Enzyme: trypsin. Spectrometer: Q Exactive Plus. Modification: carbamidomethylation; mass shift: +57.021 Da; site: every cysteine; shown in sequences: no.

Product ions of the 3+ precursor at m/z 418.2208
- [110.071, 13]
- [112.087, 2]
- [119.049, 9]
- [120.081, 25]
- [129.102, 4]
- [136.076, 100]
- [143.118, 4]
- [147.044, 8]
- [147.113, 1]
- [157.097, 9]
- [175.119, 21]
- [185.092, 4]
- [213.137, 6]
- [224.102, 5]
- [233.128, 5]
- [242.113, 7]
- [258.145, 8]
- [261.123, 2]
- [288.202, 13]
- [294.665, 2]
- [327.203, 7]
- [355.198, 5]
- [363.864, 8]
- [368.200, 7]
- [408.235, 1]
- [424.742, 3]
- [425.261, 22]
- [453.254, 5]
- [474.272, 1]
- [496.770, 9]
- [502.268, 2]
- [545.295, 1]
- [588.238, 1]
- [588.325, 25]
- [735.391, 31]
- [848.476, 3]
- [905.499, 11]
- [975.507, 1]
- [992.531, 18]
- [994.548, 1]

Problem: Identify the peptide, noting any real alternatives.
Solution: YPSGLFYHLR (prob. 99%)

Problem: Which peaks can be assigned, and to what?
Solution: y1 = 175.119, y2 = 288.202, y3 = 425.261, y3^2+ = 213.137, y4 = 588.325, y4^2+ = 294.665, y5 = 735.391, y5^2+ = 368.200, y6 = 848.476, y6^2+ = 424.742, y7 = 905.499, y7^2+ = 453.254, y8 = 992.531, y8^2+ = 496.770, y9^2+ = 545.295, y9^3+ = 363.864, b2 = 261.123, y3-17 = 408.235, y8-17 = 975.507, a2 = 233.128, int PS-28 = 157.097, int PS = 185.092, int PSG-18 = 224.102, int PSG = 242.113, int SGL = 258.145, int PSGL = 355.198, int PSGLF = 502.268, H immonium = 110.071, R-17 immonium = 112.087, F immonium = 120.081, Y immonium = 136.076